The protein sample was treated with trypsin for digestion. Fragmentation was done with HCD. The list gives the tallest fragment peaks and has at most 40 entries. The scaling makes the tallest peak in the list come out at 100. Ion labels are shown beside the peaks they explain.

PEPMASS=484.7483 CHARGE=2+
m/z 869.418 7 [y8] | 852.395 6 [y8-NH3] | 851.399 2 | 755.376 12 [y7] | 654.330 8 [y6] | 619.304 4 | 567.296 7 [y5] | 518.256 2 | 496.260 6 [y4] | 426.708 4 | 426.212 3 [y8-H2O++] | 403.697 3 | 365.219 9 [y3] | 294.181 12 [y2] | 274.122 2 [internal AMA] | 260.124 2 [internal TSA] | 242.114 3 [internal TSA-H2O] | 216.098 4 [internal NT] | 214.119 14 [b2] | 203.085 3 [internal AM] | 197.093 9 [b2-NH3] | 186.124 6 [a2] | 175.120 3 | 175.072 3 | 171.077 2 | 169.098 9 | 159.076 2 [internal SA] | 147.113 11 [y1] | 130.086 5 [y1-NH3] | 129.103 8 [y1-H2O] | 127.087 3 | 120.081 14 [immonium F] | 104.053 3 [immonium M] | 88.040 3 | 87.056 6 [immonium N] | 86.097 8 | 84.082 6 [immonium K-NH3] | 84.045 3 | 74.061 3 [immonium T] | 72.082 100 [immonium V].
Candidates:
1. VNTSAMAFK [almost certain, 99%]
Modifications: none
Formula: C42H69N11O13S
Matched intensity: 85%